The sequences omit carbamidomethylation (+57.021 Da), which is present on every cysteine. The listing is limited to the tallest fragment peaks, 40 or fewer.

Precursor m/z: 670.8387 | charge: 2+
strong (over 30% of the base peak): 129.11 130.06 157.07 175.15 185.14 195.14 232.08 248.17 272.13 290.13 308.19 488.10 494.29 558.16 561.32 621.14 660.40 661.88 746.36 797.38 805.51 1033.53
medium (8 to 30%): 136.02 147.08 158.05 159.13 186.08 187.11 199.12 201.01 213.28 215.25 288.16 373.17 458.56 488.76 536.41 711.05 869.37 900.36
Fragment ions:
147.08 y1
248.17 y2
494.29 y4
805.51 y7
1033.53 y9
195.14 b2
308.19 b3
536.41 b5
129.11 y1-H2O
290.13 b3-H2O
661.88 prec-H2O++
Best match: HGLPMPTIMDTK, probability 0.99
Modifications: none; Molecular formula: C58H97N15O17S2; Mass error: +0.0 ppm; Cleavages seen: 6 of 11; Source protein: Valine--tRNA ligase (valS, I7G5N8); Measured neutral mass: 1339.663 Da

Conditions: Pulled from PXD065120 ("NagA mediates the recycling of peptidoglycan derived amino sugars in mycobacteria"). Organism of origin: Mycolicibacterium smegmatis. Conditions of this sample: material: whole cells; medium: Middlebrook 7H9; time: mid-exponential phase (OD600 0.8); genotype: nagA deletion mutant. Enzyme used for proteolysis: trypsin. What were the spectra measured on? Orbitrap Fusion. Fragment tolerance: 0.5 m/z.